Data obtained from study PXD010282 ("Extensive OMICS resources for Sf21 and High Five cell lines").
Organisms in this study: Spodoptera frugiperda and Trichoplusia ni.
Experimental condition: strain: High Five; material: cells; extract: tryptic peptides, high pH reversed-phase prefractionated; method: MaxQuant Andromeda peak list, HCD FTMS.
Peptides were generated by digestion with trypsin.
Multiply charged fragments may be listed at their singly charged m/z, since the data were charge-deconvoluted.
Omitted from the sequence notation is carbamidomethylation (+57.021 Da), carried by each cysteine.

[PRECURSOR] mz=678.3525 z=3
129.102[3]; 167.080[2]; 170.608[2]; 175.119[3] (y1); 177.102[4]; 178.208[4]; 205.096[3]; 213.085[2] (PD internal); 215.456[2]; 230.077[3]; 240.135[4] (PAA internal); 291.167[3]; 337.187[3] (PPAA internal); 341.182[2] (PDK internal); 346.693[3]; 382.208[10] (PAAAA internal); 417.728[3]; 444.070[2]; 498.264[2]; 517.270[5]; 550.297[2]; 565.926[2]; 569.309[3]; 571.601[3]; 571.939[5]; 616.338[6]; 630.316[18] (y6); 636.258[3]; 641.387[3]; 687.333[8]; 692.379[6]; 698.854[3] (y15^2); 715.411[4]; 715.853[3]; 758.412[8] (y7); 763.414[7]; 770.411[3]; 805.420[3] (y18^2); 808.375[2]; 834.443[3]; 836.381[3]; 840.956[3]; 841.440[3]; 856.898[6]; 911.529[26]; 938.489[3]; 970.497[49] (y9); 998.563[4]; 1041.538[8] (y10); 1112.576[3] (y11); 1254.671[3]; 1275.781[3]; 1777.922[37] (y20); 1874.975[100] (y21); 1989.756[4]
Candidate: ASPPAAAAAAAAAAPDKPAASER
How sure: 0.90
Modified residues: none; Calculated mass: 2032.0338 Da; Error: +0.9 ppm; Cleavages seen: 10 of 22